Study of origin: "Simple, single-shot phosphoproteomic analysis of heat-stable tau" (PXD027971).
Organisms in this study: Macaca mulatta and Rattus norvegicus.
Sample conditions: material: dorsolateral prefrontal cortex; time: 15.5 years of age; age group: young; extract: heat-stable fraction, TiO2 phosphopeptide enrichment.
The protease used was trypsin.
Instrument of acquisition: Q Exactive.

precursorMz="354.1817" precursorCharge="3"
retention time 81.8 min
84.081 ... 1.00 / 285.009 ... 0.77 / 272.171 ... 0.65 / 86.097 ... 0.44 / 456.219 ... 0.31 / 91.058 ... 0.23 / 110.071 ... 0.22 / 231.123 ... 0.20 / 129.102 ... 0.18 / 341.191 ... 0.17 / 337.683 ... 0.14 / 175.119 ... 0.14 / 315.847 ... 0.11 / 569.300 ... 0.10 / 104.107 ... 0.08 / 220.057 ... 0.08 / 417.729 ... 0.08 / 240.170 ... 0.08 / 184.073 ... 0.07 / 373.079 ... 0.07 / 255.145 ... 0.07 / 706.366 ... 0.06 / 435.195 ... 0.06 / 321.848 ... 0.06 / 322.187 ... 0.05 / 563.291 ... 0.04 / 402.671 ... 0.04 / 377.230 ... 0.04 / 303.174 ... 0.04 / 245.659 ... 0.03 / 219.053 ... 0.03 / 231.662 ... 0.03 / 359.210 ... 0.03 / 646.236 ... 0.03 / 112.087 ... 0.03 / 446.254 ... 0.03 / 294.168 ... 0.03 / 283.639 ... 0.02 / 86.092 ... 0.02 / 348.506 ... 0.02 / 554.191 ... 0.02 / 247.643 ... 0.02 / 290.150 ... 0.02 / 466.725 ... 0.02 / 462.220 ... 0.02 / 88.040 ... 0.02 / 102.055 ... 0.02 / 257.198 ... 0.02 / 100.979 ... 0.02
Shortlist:
  KKHLDS[Phospho]PR (99%)
Monoisotopic mass: 1059.5226 Da
Explained intensity: 63%
Bond coverage: 5 of 7
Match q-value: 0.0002
Order taken from the database: H3-L4, D5-S6
Ions assigned:
- 175.119: y1
- 272.171: y2
- 554.191: y4
- 402.671: y6++
- 466.725: y7++
- 257.198: b2
- 129.102: b2++
- 255.145: y2-NH3
- 341.191: y3-H3PO4
- 456.219: y4-H3PO4
- 569.300: y5-H3PO4
- 706.366: y6-H3PO4
- 417.729: y7-H3PO4++
- 240.170: b2-NH3
- 377.230: b3-NH3
- 245.659: b4-NH3++
- 303.174: b5-NH3++
- 435.195: b7-NH3++
- 348.506: prec-NH3+++
- 84.081: imm(K-NH3)
- 86.097: imm(L/I)
- 88.040: imm(D)
- 110.071: imm(H)
- 112.087: imm(R-NH3)